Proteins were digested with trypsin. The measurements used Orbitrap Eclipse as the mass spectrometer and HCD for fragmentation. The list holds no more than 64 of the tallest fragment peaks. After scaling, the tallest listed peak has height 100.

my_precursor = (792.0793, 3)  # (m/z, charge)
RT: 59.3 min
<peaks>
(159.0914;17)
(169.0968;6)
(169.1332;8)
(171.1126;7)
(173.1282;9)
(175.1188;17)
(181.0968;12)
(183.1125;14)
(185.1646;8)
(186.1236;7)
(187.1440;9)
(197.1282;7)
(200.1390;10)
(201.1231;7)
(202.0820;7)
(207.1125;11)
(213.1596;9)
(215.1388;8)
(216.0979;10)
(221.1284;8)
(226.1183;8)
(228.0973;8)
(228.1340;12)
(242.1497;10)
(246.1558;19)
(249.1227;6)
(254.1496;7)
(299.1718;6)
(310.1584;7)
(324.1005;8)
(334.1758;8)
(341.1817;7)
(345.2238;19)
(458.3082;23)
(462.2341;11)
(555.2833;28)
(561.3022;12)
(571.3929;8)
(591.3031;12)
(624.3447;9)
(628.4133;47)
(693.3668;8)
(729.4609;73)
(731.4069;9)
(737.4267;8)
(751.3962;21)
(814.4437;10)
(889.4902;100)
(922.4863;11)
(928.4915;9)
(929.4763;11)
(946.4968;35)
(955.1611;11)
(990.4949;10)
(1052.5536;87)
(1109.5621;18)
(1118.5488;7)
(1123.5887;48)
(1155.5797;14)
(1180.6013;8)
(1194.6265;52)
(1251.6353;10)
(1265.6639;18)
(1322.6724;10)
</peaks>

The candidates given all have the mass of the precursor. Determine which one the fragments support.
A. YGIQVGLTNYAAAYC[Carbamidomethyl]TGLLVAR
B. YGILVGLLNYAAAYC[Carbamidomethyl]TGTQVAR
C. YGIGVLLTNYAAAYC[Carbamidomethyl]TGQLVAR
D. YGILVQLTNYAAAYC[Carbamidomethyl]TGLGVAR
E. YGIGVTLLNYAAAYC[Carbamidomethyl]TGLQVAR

Select A (YGIQVGLTNYAAAYC[Carbamidomethyl]TGLLVAR). The counts of b and y ions that match are 21 for A, 4 for B, 5 for C, 4 for D and 5 for E.

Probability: 99%
Identified fragments: 171.11 [internal GI], 175.12 [y1], 185.16 [internal LV-CO], 187.14 [internal LT-CO], 197.13 [internal LT-H2O], 200.14 [internal QV-CO], 213.16 [internal LV], 215.14 [internal LT], 216.10 [internal TN], 228.13 [internal QV], 242.15 [internal IQ], 246.16 [y2], 299.17 [internal GIQ], 324.10 [internal YC[Carbamidomethyl]], 334.18 [b3], 345.22 [y3], 458.31 [y4], 462.23 [b4], 561.30 [b5], 571.39 [y5], 628.41 [y6], 729.46 [y7], 731.41 [b7], 814.44 [b8-H2O], 889.49 [y8], 928.49 [b9-H2O], 929.48 [b9-NH3], 946.50 [b9], 1052.55 [y9], 1109.56 [b10], 1123.59 [y10], 1180.60 [b11], 1194.63 [y11], 1251.64 [b12], 1265.66 [y12], 1322.67 [b13]